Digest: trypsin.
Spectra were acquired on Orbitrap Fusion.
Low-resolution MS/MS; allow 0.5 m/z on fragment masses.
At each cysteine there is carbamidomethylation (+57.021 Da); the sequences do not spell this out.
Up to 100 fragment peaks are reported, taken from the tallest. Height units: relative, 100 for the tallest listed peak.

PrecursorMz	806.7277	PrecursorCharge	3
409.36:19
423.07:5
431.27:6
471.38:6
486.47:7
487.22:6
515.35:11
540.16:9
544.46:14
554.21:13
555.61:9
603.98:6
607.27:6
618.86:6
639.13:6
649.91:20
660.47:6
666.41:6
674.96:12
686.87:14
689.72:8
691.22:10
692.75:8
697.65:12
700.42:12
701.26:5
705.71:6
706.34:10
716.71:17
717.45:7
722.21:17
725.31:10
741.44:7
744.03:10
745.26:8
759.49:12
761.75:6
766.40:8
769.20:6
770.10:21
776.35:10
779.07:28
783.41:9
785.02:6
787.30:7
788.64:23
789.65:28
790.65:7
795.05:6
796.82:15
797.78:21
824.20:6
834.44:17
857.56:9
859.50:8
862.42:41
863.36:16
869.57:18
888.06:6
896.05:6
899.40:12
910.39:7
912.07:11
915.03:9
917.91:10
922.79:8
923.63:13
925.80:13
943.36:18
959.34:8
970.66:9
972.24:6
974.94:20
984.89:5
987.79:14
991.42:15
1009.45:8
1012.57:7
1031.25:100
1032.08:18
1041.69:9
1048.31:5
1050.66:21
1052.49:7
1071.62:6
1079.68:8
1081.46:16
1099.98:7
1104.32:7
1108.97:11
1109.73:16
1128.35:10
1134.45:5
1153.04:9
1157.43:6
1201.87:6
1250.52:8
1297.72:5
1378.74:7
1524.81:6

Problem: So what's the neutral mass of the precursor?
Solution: Neutral mass: 2417.161 Da; formula: (m/z − 1.00728) × 3.

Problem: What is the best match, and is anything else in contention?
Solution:
- NSGVLTEVDRWDAIWNDVGSGK (99%)

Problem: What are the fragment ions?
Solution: 862.42 y_8 | 859.50 y_15^2 | 974.94 y_17^2 +TE | 1031.25 y_18^2 +L | 1108.97 y_20^2 +GV | 1153.04 y_21^2 +S | 471.38 b_5 | 1071.62 b_10 | 686.87 b_12^2 +WD | 722.21 b_13^2 +A | 779.07 b_14^2 +I | 554.21 b_6-H2O | 783.41 b_8-NH3 | 770.10 b_14-H2O^2 | 863.36 y_8 isotope